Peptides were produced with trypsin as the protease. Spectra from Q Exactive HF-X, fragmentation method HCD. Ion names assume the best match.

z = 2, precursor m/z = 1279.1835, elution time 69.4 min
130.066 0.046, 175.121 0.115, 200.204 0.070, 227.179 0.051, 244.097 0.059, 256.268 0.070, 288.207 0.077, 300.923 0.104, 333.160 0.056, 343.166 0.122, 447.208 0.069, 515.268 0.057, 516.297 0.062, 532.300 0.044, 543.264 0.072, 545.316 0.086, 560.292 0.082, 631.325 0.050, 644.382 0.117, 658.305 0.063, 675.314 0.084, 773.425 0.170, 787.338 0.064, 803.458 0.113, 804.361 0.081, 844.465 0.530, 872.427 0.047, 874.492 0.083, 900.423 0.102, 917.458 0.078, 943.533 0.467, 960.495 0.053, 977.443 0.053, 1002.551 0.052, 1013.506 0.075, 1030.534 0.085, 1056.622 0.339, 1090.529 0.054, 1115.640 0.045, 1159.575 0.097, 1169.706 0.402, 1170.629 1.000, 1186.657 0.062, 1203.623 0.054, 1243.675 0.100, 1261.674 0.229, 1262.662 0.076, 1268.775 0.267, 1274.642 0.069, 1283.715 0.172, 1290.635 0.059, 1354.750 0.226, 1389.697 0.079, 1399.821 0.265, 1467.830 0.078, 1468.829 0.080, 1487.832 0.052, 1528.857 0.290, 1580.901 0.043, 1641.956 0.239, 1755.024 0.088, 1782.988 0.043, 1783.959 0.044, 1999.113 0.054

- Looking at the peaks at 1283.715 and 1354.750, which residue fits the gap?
  Gap of 71.035 observed, consistent with residue mass 71.037 for alanine (A).

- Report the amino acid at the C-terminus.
  Arginine, written R.

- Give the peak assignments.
  y1 +R 175.121, y4 +VNQ 516.297, y5 +D 631.325, y8 +SLE 960.495, y10 +PL 1170.629, y11 +I 1283.715, y12 +A 1354.750, y13 +L 1467.830, y16 +SDL 1782.988, b2 +NE 244.097, b3 +V 343.166, b9 977.443, b10 +L 1090.529, b11 +L 1203.623, b12 +A 1274.642, y13 isotope 1468.829

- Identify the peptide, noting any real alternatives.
  NEVMSTLSDLLAIPLSLEDVNQR
Confidence: 99%
Probable co-eluting peptide: FGQNLDELLEMVLLVAEVQELR, 2+, precursor 1279.70. Ions: y2 288.207, b3 333.160, b4 447.208, y4 545.316, b5 560.292, y5 644.382, y6 773.425, b7 804.361, y7 844.465, y8 943.533, b9 1030.534, y9 1056.622, b10 1159.575, y10 1169.706, y11 1268.775, b12 1389.697, y12 1399.821, y13 1528.857, y14 1641.956, y15 1755.024, y17 1999.113